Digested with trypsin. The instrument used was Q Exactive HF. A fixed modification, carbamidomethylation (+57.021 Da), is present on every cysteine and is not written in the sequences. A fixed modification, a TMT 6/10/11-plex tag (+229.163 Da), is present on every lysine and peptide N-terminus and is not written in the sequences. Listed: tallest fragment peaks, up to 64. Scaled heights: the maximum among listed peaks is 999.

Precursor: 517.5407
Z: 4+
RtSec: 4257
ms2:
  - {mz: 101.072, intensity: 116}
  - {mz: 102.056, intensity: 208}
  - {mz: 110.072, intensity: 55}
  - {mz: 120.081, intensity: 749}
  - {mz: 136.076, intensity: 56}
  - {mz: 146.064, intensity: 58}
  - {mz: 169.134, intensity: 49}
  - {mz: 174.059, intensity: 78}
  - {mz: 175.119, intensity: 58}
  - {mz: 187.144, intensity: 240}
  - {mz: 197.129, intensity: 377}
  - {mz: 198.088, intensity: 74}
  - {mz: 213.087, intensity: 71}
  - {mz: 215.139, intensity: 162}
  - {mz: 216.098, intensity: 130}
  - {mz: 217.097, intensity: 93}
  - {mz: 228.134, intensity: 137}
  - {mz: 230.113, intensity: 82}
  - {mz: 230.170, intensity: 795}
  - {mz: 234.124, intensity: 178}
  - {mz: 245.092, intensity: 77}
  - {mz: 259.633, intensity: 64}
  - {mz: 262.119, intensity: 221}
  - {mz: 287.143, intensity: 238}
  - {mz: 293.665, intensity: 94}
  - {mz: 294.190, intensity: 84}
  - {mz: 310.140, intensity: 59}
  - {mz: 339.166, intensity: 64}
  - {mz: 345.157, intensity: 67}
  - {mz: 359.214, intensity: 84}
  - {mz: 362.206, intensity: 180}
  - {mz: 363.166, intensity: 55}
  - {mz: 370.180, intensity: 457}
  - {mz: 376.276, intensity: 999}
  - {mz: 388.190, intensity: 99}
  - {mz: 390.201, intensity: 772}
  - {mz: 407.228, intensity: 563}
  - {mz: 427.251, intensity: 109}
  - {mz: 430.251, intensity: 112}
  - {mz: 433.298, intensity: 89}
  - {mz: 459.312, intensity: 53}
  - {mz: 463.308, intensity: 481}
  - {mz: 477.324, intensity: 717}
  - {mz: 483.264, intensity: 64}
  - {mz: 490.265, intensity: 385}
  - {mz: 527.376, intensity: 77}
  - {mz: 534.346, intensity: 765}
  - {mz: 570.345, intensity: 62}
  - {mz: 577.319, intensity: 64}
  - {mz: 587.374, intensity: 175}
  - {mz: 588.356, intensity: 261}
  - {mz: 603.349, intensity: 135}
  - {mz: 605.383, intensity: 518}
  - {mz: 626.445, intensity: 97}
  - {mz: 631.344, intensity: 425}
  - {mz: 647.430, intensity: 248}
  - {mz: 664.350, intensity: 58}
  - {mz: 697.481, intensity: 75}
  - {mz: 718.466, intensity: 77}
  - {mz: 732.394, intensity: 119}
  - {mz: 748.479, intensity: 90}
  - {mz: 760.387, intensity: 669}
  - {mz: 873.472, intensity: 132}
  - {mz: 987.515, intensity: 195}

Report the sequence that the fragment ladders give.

Neutral mass 2066.134 Da (precursor m/z 517.5407, 4+).

y series read C-terminus first; origin at water plus a proton (19.018):
y1 376.276: +357.258 = K(+229.16)
y2 477.324: +101.048 = T
y3 605.383: +128.059 = Q
y4 718.466: +113.083 = L/I
MH+ - last y ion: 1348.67 = a gap, left open

b-ion ladder, read starting at the N-terminus, from a single proton (1.007):
b1 390.201: +389.194 = C(+57.02) with the terminal +229.16
b3 631.344: +241.143 = maybe L/I + Q; order not shown
b4 760.387: +129.043 = E
b5 873.472: +113.085 = L/I
b6 987.515: +114.043 = N

The complement of y 718.466 lies 362.17 from b 987.515: a gap, left open

Combined: C(241.143 Da)ELN(362.17 Da)LQTK. These steps give only the mass of each gap. L stands for leucine or isoleucine, which have the same mass.

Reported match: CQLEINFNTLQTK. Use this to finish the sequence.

241.143 = QL (calculated 241.143)
362.17 = FNT (calculated 362.159)
Its calculated mass is 2066.124 Da, and the precursor gives 2066.134.

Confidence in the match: very strong
Peak assignments: y1 +K 376.28, y2 +T 477.32, y3 +Q 605.38, y4 +L 718.47, b1 +C 390.20, b3 +QL 631.34, b4 +E 760.39, b5 +I 873.47, b6 +N 987.52, y2-H2O 459.31, y3-H2O 587.37, y3-NH3 588.36, y3-H2O 2+ 294.19, a1 362.21, a2 490.27, a3 603.35, a4 732.39, internal TL-CO 187.14, internal TL-H2O 197.13, internal NT-H2O 198.09, internal TL 215.14, internal NT 216.10, internal IN 228.13, internal QT 230.11, internal NF-CO 234.12, internal NF 262.12, internal FNT-H2O 345.16, internal FNT 363.17, immonium Q 101.07, immonium E 102.06, immonium F 120.08, whole tag 230.17